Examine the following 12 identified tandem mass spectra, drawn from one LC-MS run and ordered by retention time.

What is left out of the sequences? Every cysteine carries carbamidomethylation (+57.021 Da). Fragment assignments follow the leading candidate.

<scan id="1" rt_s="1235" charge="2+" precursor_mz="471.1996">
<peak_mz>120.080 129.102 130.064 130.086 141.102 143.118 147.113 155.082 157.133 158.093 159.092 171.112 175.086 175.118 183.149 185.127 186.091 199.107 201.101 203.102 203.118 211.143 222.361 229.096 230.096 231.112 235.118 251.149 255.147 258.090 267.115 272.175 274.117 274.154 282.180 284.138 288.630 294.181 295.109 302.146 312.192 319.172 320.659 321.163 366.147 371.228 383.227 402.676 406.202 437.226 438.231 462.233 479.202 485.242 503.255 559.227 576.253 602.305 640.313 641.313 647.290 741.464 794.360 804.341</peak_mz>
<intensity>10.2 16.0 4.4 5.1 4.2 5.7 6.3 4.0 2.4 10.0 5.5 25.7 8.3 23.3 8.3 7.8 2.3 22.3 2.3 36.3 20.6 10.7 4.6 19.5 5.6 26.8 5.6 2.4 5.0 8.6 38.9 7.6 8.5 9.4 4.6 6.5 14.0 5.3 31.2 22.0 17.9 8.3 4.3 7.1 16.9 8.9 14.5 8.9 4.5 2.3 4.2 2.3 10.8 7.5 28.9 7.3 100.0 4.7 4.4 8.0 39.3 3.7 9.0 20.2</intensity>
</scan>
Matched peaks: 175.118 = y1 +R, 319.172 = y3 +GS, 479.202 = y4 +C, 576.253 = y5 +P, 288.630 = y5++, 647.290 = y6 +A, 794.360 = y7 +F, 295.109 = b2 +M(ox)F, 366.147 = b3 +A, 158.093 = y1-NH3, 302.146 = y3-NH3, 559.227 = y5-NH3, 231.112 = b2-CH4SO, 267.115 = a2, 230.096 = int(PC-CO), 258.090 = int(PC), 120.080 = imm(F)
What it could be:
#1 M(ox)FAPCGSR (0.99)
Modifications: oxidation on M1 | Elemental formula: C38H60N12O12S2

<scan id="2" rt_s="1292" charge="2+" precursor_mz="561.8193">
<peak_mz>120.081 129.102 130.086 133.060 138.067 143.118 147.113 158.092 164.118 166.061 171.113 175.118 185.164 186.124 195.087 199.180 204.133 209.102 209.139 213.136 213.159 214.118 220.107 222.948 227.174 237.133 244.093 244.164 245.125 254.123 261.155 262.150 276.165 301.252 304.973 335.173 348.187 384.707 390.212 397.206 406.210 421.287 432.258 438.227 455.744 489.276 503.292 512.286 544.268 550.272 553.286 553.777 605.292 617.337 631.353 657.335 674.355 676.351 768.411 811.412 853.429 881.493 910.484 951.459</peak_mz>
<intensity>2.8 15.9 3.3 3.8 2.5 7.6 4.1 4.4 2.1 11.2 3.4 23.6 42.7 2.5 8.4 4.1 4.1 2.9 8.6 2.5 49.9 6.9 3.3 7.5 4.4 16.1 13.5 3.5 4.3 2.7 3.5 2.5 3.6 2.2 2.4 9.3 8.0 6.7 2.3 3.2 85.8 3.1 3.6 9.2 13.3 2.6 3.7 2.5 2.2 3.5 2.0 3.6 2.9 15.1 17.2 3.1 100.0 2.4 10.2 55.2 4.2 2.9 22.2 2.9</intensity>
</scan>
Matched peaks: 175.118 = y1 +R, 262.150 = y2 +S, 432.258 = y4 +GI, 503.292 = y5 +A, 617.337 = y6 +N, 674.355 = y7 +G, 811.412 = y8 +H, 406.210 = y8++, 910.484 = y9 +V, 455.744 = y9++, 512.286 = y10++ +L, 213.159 = b2 +VL, 158.092 = y1-NH3, 245.125 = y2-NH3, 657.335 = y7-NH3, 397.206 = y8-H2O++, 185.164 = a2, 143.118 = int(GI-CO), 171.113 = int(GI), 195.087 = int(HG), 209.139 = int(VH-CO), 237.133 = int(VH)
What it could be:
#1 VLVHGNAGISR (0.99)
Modifications: none | Elemental formula: C48H83N17O14

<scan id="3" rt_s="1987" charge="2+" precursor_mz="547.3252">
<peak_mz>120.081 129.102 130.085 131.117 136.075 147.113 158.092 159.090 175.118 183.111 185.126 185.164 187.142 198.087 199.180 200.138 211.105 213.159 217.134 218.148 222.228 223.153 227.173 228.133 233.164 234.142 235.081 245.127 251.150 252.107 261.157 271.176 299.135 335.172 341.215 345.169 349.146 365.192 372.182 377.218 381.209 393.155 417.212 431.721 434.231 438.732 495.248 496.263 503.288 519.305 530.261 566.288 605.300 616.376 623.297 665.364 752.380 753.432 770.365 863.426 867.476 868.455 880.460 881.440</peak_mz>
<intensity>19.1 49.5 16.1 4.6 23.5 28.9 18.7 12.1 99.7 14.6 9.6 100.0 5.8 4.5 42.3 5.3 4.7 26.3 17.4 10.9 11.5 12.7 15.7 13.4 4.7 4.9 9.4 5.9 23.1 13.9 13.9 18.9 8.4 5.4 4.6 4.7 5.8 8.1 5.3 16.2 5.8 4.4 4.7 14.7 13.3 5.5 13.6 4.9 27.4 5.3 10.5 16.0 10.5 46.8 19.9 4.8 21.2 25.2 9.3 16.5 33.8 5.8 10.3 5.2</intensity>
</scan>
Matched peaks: 175.118 = y1 +R, 503.288 = y4 +NTL, 616.376 = y5 +L, 753.432 = y6 +H, 377.218 = y6++, 867.476 = y7 +N, 227.173 = b2 +IL, 341.215 = b3 +N, 158.092 = y1-NH3, 271.176 = y2-NH3, 199.180 = a2, 365.192 = int(LNH)
What it could be:
#1 ILNHLNTLR (0.99)
Modifications: none | Elemental formula: C48H84N16O13

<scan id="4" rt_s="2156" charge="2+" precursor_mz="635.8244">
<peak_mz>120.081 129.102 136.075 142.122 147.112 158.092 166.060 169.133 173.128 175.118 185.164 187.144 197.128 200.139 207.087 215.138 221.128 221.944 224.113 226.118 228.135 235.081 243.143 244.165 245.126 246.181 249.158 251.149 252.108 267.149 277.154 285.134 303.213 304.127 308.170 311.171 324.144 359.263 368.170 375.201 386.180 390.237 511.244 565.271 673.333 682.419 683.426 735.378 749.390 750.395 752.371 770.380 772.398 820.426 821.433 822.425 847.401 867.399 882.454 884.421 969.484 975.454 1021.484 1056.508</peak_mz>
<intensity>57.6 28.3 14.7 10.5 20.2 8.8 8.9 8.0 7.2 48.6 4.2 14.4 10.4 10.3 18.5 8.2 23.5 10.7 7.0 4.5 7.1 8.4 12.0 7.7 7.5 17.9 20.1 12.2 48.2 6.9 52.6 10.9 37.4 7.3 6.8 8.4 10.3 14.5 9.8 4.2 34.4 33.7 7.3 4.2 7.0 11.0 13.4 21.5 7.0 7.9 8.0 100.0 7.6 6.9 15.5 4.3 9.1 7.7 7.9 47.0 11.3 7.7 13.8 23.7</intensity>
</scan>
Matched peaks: 175.118 = y1 +R, 303.213 = y2 +K, 735.378 = y6, 882.454 = y7 +F, 969.484 = y8 +S, 1056.508 = y9 +S, 215.138 = b2 +LT, 158.092 = y1-NH3, 197.128 = b2-H2O, 187.144 = a2, 120.081 = imm(F)
What it could be:
#1 LTSSFVSMDKR (0.99)
Modifications: none | Elemental formula: C54H91N15O18S

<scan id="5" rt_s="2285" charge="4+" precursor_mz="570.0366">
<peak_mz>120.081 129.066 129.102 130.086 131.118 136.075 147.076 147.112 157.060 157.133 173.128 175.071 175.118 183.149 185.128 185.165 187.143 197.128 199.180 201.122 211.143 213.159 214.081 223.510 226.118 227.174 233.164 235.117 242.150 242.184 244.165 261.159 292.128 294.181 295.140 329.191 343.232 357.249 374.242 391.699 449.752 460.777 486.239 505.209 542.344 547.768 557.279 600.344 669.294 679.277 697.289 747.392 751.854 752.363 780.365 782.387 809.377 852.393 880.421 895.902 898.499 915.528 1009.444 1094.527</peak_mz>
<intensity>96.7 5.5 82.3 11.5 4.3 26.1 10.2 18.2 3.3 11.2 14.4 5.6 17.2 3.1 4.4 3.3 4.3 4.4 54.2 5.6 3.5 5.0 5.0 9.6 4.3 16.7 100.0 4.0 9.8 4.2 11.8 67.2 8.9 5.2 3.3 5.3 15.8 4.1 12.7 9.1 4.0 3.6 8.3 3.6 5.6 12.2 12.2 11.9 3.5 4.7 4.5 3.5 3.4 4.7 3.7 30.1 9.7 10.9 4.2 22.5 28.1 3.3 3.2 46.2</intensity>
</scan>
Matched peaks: 175.118 = y1 +R, 486.239 = y4 +HSS, 557.279 = y5 +A, 782.387 = y7 +PQ, 391.699 = y7++, 1094.527 = y10 +PSQ, 547.768 = y10++, 751.854 = y14++, 780.365 = y15++ +G, 852.393 = y17++ +SG, 895.902 = y18++ +S, 261.159 = b2 +FI, 374.242 = b3 +L, 233.164 = a2, 147.076 = int(SS-CO), 157.060 = int(SS-H2O), 173.128 = int(IS-CO), 175.071 = int(SS), 199.180 = int(IL-CO), 201.122 = int(IS), 226.118 = int(QP), 227.174 = int(IL), 235.117 = int(HP), 120.081 = imm(F)
What it could be:
#1 FILISSGGPSSHPSQPQAHSSR (0.99)
Modifications: none | Elemental formula: C98H153N31O32

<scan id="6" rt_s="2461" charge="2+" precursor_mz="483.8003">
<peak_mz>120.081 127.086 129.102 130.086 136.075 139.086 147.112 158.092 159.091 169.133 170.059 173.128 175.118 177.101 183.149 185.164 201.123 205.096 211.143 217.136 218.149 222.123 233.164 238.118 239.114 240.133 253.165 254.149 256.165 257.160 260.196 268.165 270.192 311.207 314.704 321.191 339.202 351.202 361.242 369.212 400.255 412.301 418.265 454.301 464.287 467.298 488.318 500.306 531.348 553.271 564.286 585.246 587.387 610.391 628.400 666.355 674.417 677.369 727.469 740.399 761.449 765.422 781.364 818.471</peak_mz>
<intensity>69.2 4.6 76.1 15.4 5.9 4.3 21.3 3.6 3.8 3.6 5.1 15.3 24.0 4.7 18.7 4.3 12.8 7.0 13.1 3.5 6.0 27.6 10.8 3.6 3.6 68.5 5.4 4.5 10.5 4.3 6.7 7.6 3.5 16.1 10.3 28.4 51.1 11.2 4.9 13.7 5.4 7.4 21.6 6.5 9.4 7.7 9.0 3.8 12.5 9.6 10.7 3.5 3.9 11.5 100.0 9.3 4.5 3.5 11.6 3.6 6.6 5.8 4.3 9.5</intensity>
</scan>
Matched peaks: 147.112 = y1 +K, 260.196 = y2 +L, 361.242 = y3 +T, 418.265 = y4 +G, 531.348 = y5 +L, 628.400 = y6 +P, 314.704 = y6++, 727.469 = y7 +V, 240.133 = b2 +(pyro)-QK, 339.202 = b3 +V, 129.102 = y1-H2O, 130.086 = y1-NH3, 400.255 = y4-H2O, 201.123 = y4-NH3++, 610.391 = y6-H2O, 222.123 = b2-H2O, 321.191 = b3-H2O, 311.207 = a3, 183.149 = int(PL-CO), 211.143 = int(PL), 268.165 = int(PLG), 369.212 = int(PLGT)
What it could be:
#1 (pyro)-QKVPLGTLK (0.99)
Modifications: cyclisation to pyroglutamate on the N-terminus | Elemental formula: C45H79N11O12

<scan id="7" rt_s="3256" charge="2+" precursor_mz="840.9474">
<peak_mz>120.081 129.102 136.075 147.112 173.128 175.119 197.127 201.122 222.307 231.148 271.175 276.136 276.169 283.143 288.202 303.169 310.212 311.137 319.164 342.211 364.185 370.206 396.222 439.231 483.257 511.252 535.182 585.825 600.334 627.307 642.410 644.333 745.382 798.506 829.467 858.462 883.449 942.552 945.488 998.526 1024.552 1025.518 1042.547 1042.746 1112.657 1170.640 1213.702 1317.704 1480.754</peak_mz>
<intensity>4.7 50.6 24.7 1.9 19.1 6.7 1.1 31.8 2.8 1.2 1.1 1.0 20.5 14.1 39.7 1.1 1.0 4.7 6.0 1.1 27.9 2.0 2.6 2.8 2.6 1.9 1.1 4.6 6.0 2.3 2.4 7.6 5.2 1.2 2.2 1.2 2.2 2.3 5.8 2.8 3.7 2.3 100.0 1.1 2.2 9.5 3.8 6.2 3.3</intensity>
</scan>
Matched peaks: 175.119 = y1 +R, 288.202 = y2 +L, 644.333 = y6, 745.382 = y7 +T, 858.462 = y8 +L, 945.488 = y9 +S, 1042.547 = y10 +P, 1170.640 = y11 +K, 585.825 = y11++, 1317.704 = y12 +F, 201.122 = b2 +TV, 364.185 = b3 +Y, 511.252 = b4 +F, 271.175 = y2-NH3, 627.307 = y6-NH3, 1025.518 = y10-NH3, 173.128 = a2, 483.257 = a4, 276.169 = int(FK), 283.143 = int(YF-CO), 311.137 = int(YF), 439.231 = int(YFK), 120.081 = imm(F), 136.075 = imm(Y)
What it could be:
#1 TVYFKPSLTPSGDLR (0.99)
Modifications: none | Elemental formula: C77H121N19O23
Likely interfering peptide: GVVGGVTGIITKPVEGAK/2 at m/z 841.49, with 147.112 = y1, 370.206 = b5, 600.334 = y6, 942.552 = y9, 1112.657 = y11, 1213.702 = y12

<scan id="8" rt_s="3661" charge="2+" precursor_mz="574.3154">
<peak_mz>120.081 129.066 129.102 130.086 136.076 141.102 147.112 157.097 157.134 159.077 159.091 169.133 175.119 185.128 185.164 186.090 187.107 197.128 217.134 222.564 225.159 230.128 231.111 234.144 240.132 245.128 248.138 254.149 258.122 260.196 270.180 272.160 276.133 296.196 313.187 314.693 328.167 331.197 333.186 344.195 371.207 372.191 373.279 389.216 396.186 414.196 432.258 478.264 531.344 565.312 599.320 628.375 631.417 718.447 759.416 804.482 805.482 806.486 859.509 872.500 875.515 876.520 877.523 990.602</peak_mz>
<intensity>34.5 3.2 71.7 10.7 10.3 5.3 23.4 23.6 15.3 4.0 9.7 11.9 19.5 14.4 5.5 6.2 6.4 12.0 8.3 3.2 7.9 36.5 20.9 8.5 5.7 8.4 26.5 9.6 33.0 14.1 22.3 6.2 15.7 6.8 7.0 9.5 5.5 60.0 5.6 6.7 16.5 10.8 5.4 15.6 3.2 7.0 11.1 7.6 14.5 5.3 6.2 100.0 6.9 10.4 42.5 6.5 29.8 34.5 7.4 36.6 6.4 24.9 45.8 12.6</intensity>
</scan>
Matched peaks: 175.119 = y1 +R, 333.186 = y3 +SA, 432.258 = y4 +V, 628.375 = y6 +PV, 314.693 = y6++, 759.416 = y7 +M, 872.500 = y8 +I, 276.133 = b2 +QF, 389.216 = b3 +I, 258.122 = b2-H2O, 371.207 = b3-H2O, 372.191 = b3-NH3, 248.138 = a2, 565.312 = precursor-H2O++, 296.196 = int(PVV), 328.167 = int(MPV), 120.081 = imm(F)
What it could be:
#1 QFIMPVVSAR (0.99)
Modifications: none | Elemental formula: C52H86N14O13S
Likely interfering peptide: GVIASSVGTILK/2 at m/z 572.85, with 147.112 = y1, 157.097 = b2, 260.196 = y2, 270.180 = b3, 373.279 = y3, 531.344 = y5, 804.482 = y8, 875.515 = y9

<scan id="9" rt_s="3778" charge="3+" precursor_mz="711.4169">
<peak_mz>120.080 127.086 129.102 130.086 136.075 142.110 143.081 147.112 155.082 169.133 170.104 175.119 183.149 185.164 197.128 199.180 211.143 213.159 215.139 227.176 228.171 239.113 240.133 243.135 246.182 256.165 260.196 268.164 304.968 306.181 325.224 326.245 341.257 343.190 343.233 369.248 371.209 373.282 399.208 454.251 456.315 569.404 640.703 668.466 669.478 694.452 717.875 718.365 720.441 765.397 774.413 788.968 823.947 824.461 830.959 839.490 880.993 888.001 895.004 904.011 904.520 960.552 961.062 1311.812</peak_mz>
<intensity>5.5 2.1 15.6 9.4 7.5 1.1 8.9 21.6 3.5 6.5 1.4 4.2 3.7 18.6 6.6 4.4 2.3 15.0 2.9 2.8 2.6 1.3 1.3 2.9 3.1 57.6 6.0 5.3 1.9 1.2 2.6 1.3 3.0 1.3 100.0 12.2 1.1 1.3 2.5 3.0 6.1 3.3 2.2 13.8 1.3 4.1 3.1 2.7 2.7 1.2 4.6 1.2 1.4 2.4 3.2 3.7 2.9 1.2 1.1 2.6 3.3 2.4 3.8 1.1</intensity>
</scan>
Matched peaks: 147.112 = y1 +K, 260.196 = y2 +L, 373.282 = y3 +L, 1311.812 = y12, 720.441 = y13++ +Q, 788.968 = y14++ +H, 839.490 = y15++ +T, 904.011 = y16++ +E, 960.552 = y17++ +L, 640.703 = y17+++, 213.159 = b2 +VL, 326.245 = b3 +L, 774.413 = b14++, 823.947 = b15++ +V, 129.102 = y1-H2O, 130.086 = y1-NH3, 830.959 = y15-NH3++, 895.004 = y16-H2O++, 765.397 = b14-H2O++, 185.164 = a2, 904.520 = y16++ 13C, 961.062 = y17++ 13C
What it could be:
#1 VLLETHQSELRPGSVLLLK (0.99)
Modifications: none | Elemental formula: C96H166N26O28

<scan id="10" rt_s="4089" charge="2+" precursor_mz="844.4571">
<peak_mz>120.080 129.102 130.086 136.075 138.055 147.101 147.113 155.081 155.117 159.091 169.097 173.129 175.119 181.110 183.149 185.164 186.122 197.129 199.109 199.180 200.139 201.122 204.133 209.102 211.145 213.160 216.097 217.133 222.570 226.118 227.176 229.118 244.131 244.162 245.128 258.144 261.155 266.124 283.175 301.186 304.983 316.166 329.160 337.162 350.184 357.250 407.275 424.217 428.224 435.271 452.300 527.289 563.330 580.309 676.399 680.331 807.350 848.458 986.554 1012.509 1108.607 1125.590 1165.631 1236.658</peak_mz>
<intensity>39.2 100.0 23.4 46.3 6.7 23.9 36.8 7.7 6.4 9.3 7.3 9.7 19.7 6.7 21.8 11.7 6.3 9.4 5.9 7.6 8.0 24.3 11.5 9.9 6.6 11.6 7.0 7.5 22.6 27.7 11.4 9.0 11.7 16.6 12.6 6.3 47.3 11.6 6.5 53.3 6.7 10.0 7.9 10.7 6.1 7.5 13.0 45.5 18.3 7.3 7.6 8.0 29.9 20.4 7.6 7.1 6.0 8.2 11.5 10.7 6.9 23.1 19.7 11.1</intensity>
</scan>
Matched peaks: 147.113 = y1 +K, 261.155 = y2 +N, 424.217 = y3 +Y, 580.309 = y5 +GV, 1012.509 = y9, 1125.590 = y10 +L, 227.176 = b2 +IL, 435.271 = b4 +AH, 563.330 = b5 +Q, 848.458 = b8 +LGD, 1108.607 = b10 +FI, 1165.631 = b11 +G, 129.102 = y1-H2O, 130.086 = y1-NH3, 244.131 = y2-NH3, 199.180 = a2, 407.275 = a4, 337.162 = int(AHQ), 120.080 = imm(F), 136.075 = imm(Y)
What it could be:
#1 ILAHQLGDFIGVYNK (0.99)
Modifications: none | Elemental formula: C79H122N20O21

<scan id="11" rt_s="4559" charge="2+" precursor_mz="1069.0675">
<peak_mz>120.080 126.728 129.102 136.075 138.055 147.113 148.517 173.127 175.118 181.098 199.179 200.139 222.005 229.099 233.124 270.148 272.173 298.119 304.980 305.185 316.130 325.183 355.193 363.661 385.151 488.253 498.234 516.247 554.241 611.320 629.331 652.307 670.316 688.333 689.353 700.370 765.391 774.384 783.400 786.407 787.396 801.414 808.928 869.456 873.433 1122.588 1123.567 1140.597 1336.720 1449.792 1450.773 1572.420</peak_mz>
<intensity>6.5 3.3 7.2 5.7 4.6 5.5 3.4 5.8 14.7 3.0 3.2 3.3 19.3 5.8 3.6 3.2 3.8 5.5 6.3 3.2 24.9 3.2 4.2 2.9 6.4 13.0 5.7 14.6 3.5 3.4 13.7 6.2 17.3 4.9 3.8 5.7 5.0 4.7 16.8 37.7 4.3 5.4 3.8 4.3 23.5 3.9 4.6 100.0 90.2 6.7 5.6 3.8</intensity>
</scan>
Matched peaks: 147.113 = y1 +K, 689.353 = y6, 786.407 = y7 +P, 873.433 = y8 +S, 1140.597 = y11 +PGL, 1336.720 = y13 +PV, 1449.792 = y14 +L, 270.148 = b3 +ATP, 688.333 = b7, 801.414 = b8 +L, 129.102 = y1-H2O, 1122.588 = y11-H2O, 1123.567 = y11-NH3, 670.316 = b7-H2O, 783.400 = b8-H2O, 229.099 = int(PM), 298.119 = int(PMS-H2O), 316.130 = int(PMS), 516.247 = int(PMSSL), 629.331 = int(PMSSLL)
What it could be:
#1 ATPMSSLLPVPGLSPQGQQTK (0.90)
Modifications: none | Elemental formula: C93H157N25O30S

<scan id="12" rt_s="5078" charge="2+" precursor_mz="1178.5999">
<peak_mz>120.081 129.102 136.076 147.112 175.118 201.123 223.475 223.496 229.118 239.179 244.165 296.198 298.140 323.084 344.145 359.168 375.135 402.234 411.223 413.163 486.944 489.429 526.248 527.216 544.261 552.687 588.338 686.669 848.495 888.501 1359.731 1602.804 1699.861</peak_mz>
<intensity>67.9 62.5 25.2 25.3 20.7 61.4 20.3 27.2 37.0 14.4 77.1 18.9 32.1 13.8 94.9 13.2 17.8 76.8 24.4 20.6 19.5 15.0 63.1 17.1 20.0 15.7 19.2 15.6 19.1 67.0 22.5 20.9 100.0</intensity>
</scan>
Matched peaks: 147.112 = y1 +K, 402.234 = y4 +PSA, 888.501 = y9, 1602.804 = y15, 1699.861 = y16 +P, 229.118 = b2 +DL, 344.145 = b3 +D, 544.261 = b5 +LS, 129.102 = y1-H2O, 526.248 = b5-H2O, 201.123 = a2
What it could be:
#1 DLDLSLPGWGEWVGMGLKPSAK (0.90)
Modifications: none | Elemental formula: C108H166N26O31S

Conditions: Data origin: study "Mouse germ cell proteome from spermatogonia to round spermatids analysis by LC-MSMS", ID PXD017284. Taxon: Mus musculus. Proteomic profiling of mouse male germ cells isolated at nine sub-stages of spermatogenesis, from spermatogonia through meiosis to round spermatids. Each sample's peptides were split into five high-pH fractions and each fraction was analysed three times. Conditions of this sample: material: male germ cells; fraction: fraction 5. The peptides come from proteins digested with trypsin. Recorded with HCD fragmentation (instrument: Q Exactive HF).